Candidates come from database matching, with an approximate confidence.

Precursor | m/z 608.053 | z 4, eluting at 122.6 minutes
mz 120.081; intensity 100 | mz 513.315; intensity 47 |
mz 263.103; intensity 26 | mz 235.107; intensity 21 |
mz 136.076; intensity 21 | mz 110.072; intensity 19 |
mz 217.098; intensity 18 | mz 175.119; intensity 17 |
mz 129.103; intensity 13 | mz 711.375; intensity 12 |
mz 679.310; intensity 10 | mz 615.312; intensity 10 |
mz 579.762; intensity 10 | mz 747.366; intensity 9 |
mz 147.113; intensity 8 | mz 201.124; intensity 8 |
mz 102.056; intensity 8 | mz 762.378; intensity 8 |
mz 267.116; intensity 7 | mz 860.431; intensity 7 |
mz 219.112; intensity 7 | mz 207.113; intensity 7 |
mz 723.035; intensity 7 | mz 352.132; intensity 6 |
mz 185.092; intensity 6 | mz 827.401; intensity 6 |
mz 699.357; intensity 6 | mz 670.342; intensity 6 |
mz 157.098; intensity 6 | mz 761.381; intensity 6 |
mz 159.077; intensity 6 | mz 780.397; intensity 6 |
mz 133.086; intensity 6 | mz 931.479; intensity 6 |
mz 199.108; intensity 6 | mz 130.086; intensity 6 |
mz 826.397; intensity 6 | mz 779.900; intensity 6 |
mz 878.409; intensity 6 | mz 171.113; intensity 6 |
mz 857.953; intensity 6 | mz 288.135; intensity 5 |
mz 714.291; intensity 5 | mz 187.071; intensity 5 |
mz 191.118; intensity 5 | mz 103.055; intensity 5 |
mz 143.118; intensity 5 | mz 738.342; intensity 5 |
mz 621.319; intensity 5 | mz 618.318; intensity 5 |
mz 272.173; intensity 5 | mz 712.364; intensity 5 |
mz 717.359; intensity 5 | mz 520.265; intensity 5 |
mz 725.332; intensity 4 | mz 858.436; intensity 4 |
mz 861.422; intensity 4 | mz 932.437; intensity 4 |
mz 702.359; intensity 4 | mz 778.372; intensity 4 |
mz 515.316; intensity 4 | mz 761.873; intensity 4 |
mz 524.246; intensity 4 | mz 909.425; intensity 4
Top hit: FDASFFGVHPKQAHTMDPQLR
Assignment confidence: 99%
Runners-up: n/a
Modified residues: none; Chemical formula: C110H161N31O30S; Theoretical neutral mass: 2428.1746 Da; Matched intensity: 57%; Backbone bonds with an ion: 11 of 20; Source protein: Fatty acid synthase (FASN, P49327); Protein positions: 60-80; Species: Homo sapiens; Neutral mass: 2428.183 Da; Order taken from the database: G7-V8, P10-H14, T15-D17, P18-L20
Identified fragments: y1 (175.119); y4 (513.315); y7 (860.431); y12 2+ (711.375); y13 2+ (779.900); y13 3+ (520.265); y15 2+ (857.953); y16 2+ (931.479); y16 3+ (621.319); y17 3+ (670.342); y18 3+ (699.357); y19 3+ (723.035); y20 3+ (761.381); b2 (263.103); y12-H2O 2+ (702.359); b15-NH3 2+ (827.401); a2 (235.107); GV-CO internal (129.103); GV internal (157.098); AS internal (159.077); DA internal (187.071); immonium H (110.072); immonium F (120.081); y13 2+ iso1 (780.397)

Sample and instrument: Organism: Homo sapiens. Recorded for this sample: method: Q Exactive, LC-MS/MS. The proteins underwent trypsin digestion. Precursors were fragmented using HCD.